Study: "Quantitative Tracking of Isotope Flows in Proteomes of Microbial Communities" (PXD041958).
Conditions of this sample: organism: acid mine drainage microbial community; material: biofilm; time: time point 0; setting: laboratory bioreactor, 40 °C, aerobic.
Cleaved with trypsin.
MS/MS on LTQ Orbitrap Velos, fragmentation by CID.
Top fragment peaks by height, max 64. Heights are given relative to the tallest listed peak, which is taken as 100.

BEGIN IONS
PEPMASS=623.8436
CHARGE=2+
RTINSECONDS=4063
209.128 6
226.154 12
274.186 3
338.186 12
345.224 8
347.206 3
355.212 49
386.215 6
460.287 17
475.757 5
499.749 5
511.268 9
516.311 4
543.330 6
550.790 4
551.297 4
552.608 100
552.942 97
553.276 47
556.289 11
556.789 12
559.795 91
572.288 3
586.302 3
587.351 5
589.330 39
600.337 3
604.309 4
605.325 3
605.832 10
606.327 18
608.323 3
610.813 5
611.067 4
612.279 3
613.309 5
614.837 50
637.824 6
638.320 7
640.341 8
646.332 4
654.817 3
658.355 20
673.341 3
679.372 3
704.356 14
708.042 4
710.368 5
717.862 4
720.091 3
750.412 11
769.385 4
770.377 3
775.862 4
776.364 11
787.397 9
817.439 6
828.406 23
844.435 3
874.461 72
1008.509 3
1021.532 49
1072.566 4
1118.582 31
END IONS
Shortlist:
#1 KPFGLDELTAR | confident, 99%
Elemental formula: C56H91N15O17
Share of listed intensity explained: 52%
Bonds covered: 9 of 10
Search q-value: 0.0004
Stretches of unproven order: T9-A10
Identified fragments:
b2-17: 209.128
b2: 226.154
y3: 347.206
b3-18: 355.212
y4: 460.287
y9^2: 511.268
b5: 543.330
y10-18^2: 550.790
y10-18^2 M+1: 551.297
y10^2: 559.795
y5: 589.330
parent-18^2: 614.837
b6-18: 640.341
b6: 658.355
y6: 704.356
b7-18: 769.385
b7-17: 770.377
b7: 787.397
y7: 817.439
y8: 874.461
y9: 1021.532
b10: 1072.566
y10: 1118.582